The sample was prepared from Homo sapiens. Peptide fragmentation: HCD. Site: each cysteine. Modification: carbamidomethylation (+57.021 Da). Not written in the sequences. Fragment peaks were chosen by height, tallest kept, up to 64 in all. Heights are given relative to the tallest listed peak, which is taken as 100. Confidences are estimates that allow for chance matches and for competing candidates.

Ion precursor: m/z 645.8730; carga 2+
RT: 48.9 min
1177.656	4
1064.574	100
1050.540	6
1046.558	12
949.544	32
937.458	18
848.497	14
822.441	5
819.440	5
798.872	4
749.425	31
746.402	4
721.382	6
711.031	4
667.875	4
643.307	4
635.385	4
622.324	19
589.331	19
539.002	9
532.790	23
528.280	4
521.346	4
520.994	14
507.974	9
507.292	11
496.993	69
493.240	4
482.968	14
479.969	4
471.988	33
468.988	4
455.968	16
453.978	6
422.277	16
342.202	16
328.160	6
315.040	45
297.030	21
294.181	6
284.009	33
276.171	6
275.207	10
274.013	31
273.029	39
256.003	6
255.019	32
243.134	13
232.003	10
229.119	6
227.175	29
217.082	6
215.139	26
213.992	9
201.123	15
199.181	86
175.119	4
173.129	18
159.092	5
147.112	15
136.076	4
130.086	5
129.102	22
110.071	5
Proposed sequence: LLDTVNNVFKK, probability 99%
Calculated mass: 1289.7343 Da
Share of listed intensity explained: 42%
Protein match: Programmed cell death protein 10 (PDCD10, Q9BUL8)
Protein positions: 141-151
Order not fixed by the main ion series: none
Matched peaks: y1-H2O = 129.102, y1-NH3 = 130.086, y1 = 147.112, a2 = 199.181, b2 = 227.175, y2 = 275.207, internal-VNN = 328.160, b3 = 342.202, y3 = 422.277, y4 = 521.346, y9++ = 532.790, y10++ = 589.331, y5 = 635.385, y6 = 749.425, y7 = 848.497, y8 = 949.544, y9-H2O = 1046.558, y9 = 1064.574, y10 = 1177.656